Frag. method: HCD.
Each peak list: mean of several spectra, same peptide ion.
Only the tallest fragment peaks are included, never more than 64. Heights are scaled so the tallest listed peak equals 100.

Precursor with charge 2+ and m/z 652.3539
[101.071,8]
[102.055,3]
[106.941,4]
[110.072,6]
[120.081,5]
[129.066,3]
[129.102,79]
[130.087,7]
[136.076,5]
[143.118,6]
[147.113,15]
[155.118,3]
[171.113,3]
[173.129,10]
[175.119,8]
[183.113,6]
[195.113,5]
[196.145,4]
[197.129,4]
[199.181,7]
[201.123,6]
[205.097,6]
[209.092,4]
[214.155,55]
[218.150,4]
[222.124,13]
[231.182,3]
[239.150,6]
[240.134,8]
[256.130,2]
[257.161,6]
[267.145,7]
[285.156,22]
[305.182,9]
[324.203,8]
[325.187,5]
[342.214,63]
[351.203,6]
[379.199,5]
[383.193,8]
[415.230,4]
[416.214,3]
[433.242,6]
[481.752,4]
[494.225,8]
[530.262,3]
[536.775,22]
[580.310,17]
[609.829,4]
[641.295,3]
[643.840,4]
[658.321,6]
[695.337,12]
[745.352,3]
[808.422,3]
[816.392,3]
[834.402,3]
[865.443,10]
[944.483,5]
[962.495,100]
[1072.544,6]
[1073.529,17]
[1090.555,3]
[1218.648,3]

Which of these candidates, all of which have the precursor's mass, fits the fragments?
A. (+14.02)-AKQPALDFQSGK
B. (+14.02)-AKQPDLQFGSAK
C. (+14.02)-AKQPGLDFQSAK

Option C: (+14.02)-AKQPGLDFQSAK.

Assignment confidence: near certain, 99%
Explained peaks: 962.495 -> y9+; 129.102 -> y1-H2O+; 342.214 -> b3+; 214.155 -> b2+; 536.775 -> y10-H2O++; 580.310 -> y5+; 1073.529 -> y10-NH3+; 147.113 -> y1+; 695.337 -> y6+; 865.443 -> y8+; 305.182 -> y3+; 383.193 -> int. PGLD; 324.203 -> b3-H2O+; 101.071 -> imm(Q); 130.087 -> y1-NH3+; 201.123 -> y2-NH3+; 433.242 -> y4+; 143.118 -> int. GL-CO; 658.321 -> int. PGLDFQ; 257.161 -> int. KQ; 1072.544 -> y10-H2O+; 944.483 -> y9-H2O+; 120.081 -> imm(F); 325.187 -> b3-NH3+; 481.752 -> y9++; 218.150 -> y2+; 643.840 -> precursor-NH3++; 609.829 -> y11++; 196.145 -> b2-H2O+; 197.129 -> b2-NH3+; 415.230 -> y4-H2O+; 1090.555 -> y10+; 808.422 -> y7+; 530.262 -> int. PGLDF; 171.113 -> int. GL; 416.214 -> y4-NH3+; 1218.648 -> y11+